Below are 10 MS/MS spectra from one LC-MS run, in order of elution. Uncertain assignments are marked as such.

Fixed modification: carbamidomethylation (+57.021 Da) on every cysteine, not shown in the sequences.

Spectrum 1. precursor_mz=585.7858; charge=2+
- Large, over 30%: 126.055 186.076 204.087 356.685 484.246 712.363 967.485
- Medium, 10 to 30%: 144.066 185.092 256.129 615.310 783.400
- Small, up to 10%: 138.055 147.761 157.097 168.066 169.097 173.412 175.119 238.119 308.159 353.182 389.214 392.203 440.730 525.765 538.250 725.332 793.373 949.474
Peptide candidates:
1) S(hexnac)PAPPEVDR 90%
Interpreted peaks: 175.119 -> y1 | 308.159 -> y5^2+ | 356.685 -> y6^2+ | 389.214 -> y3 | 392.203 -> y7^2+ | 440.730 -> y8^2+ | 538.250 -> b4-18 | 615.310 -> y5 | 712.363 -> y6 | 783.400 -> y7

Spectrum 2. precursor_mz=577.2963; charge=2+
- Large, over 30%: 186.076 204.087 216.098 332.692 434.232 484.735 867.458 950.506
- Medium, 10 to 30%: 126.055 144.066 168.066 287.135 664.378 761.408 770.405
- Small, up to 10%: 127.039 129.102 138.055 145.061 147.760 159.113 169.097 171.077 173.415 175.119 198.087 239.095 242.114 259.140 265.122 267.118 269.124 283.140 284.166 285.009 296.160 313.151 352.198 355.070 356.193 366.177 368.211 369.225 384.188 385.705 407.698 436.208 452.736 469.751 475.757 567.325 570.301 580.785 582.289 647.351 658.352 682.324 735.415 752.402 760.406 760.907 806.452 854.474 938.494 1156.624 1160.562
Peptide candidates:
1) SGAAPPT(hexnac)PPR 85%
Interpreted peaks: 145.061 -> b2 | 169.097 -> int(AP) | 175.119 -> y1 | 198.087 -> b3-18 | 216.098 -> b3 | 259.140 -> a4 | 269.124 -> b4-18 | 287.135 -> b4 | 352.198 -> y3-17 | 356.193 -> a5 | 366.177 -> b5-18 | 369.225 -> y3 | 384.188 -> b5 | 385.705 -> y5^2+ | 434.232 -> y6^2+ | 469.751 -> y7^2+ | 770.405 -> y5 | 867.458 -> y6 | 938.494 -> y7

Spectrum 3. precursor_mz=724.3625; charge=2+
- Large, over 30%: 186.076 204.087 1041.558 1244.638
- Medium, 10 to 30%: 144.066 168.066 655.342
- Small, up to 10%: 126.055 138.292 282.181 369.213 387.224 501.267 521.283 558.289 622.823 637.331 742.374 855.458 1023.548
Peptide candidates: not identified

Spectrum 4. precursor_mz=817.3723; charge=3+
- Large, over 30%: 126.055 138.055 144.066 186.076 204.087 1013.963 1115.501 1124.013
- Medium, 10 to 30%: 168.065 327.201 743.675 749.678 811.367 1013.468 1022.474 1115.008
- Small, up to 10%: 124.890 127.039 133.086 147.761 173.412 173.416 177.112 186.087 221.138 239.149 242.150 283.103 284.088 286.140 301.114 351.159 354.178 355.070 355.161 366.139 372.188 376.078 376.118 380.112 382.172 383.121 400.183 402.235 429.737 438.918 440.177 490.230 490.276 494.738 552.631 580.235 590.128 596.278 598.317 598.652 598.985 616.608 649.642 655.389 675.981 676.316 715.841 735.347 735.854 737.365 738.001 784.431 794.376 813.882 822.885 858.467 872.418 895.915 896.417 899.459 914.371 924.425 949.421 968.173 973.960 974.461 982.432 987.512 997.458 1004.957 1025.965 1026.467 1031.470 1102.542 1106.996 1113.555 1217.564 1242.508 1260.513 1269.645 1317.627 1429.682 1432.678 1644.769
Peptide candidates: not identified

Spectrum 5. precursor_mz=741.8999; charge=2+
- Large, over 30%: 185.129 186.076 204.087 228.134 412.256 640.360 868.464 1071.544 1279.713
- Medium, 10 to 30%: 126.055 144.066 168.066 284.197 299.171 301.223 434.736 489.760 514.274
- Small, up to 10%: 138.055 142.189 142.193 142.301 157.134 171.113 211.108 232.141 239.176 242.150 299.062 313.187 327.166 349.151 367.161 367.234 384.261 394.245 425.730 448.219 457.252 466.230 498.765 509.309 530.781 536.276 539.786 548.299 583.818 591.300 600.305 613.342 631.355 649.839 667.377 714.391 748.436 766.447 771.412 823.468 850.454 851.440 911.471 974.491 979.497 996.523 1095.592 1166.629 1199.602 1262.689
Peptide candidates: no peptide assigned

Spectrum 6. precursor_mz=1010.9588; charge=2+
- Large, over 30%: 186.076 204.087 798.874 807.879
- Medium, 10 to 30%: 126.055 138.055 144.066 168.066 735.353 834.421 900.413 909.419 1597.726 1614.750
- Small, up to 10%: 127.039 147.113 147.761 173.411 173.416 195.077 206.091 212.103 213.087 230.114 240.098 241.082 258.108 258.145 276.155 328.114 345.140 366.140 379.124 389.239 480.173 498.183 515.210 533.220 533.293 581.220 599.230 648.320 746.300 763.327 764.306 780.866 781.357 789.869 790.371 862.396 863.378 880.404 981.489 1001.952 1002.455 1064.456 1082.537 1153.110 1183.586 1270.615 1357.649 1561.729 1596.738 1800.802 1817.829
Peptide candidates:
1) QESS(hexnac)T(hexnac)TFVSDGSLEK 85%
Interpreted peaks: 147.113 -> y1 | 230.114 -> a2 | 240.098 -> b2-18 | 241.082 -> b2-17 | 258.108 -> b2 | 258.145 -> y2-18 | 276.155 -> y2 | 328.114 -> b3-17 | 345.140 -> b3 | 389.239 -> y3 | 533.293 -> y5 | 648.320 -> y6 | 735.353 -> y7 | 834.421 -> y8 | 981.489 -> y9 | 1001.952 -> prec-18^2+ | 1002.455 -> prec-18^2+ 13C | 1082.537 -> y10

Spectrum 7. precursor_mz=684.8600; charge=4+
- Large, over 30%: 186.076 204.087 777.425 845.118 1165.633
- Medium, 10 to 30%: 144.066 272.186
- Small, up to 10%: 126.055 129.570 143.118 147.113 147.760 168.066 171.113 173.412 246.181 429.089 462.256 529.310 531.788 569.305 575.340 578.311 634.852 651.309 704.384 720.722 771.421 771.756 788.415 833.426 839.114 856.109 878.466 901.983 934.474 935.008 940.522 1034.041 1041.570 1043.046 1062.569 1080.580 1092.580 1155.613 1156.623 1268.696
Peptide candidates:
1) GLTTRPGSGLT(hexnac)N(hexnac)IKTEEISEVK 25%
Interpreted peaks: 143.118 -> a2 | 147.113 -> y1 | 171.113 -> b2 | 246.181 -> y2 | 462.256 -> y4 | 529.310 -> b5 | 531.788 -> y9^2+ | 575.340 -> y5 | 704.384 -> y6 | 833.426 -> y7 | 856.109 -> y20^3+ | 901.983 -> b14^2+ | 934.474 -> y8 | 940.522 -> b10 | 1062.569 -> y9

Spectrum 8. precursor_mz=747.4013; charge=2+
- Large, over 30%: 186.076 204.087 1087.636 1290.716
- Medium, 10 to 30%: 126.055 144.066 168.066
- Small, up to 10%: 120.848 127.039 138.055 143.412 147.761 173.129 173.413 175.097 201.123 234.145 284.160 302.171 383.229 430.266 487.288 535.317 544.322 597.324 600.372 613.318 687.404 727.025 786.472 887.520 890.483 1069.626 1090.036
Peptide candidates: unassigned

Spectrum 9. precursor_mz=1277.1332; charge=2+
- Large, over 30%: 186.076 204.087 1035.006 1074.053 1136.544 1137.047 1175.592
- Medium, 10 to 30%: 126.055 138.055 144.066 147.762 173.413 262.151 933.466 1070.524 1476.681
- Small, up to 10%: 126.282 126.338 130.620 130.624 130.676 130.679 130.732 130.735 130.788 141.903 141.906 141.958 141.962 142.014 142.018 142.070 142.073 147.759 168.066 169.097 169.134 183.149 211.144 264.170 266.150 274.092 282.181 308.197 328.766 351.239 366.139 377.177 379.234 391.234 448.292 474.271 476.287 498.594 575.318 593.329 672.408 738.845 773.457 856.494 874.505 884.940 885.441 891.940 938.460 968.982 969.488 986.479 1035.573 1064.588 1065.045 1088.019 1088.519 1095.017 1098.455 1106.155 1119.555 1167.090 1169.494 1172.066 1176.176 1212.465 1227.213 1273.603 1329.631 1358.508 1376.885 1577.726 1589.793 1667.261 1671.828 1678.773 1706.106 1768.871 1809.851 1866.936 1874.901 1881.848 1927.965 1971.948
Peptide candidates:
1) LPAPPPVT(hexnac)TPPLAGGSST(hexnac)EDSR 10%
2) LPAPPPVTT(hexnac)PPLAGGSST(hexnac)EDSR 5%
3) LPAPPPVT(hexnac)TPPLAGGS(hexnac)STEDSR 5%
4) LPAPPPVT(hexnac)TPPLAGGSS(hexnac)TEDSR 5%
Interpreted peaks, assuming the first: 183.149 -> a2 | 211.144 -> b2 | 262.151 -> y2 | 264.170 -> b3-18 | 282.181 -> b3 | 351.239 -> a4 | 377.177 -> y3 | 379.234 -> b4 | 448.292 -> a5 | 476.287 -> b5 | 672.408 -> b7 | 738.845 -> y13^2+ | 1088.019 -> y18^2+ | 1088.519 -> y18^2+ 13C | 1098.455 -> y9 | 1136.544 -> y19^2+ | 1137.047 -> y19^2+ 13C | 1169.494 -> y10 | 1172.066 -> y20^2+ | 1476.681 -> y13 | 1577.726 -> y14 | 1881.848 -> y15

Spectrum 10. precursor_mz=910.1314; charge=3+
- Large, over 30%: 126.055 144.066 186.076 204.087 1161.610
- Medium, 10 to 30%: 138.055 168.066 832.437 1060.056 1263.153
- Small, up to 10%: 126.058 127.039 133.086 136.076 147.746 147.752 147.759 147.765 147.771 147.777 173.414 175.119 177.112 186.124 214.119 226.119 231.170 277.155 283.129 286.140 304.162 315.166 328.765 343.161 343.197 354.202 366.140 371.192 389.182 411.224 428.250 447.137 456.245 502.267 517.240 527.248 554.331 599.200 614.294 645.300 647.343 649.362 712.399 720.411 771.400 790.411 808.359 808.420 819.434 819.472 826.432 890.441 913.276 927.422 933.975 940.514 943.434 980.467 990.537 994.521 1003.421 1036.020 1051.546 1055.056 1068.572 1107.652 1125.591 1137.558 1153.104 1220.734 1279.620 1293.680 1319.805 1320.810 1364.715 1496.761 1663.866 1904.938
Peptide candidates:
1) NVET(hexnac)T(hexnac)VDEDVLPGKLPETPLR 35%
Interpreted peaks: 175.119 -> y1 | 186.124 -> a2 | 214.119 -> b2 | 315.166 -> a3 | 343.161 -> b3 | 554.331 -> y10^2+ | 712.399 -> y6 | 1107.652 -> y10 | 1220.734 -> y11 | 1319.805 -> y12 | 1320.810 -> y12 13C

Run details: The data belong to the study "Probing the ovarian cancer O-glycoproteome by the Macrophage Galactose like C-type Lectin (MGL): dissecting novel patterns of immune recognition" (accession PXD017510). The sample was obtained from Homo sapiens. Sample conditions: strain: OVCAR-3; material: secretome (conditioned culture medium); genotype: COSMC knockout (SimpleCell); medium: RPMI 1640 with 10% fetal calf serum; health: ovarian cancer; extract: VVA lectin weak affinity chromatography Tn-glycopeptide enrichment. Peptides were produced with trypsin as the protease. Spectra from Orbitrap Fusion, fragmentation method HCD.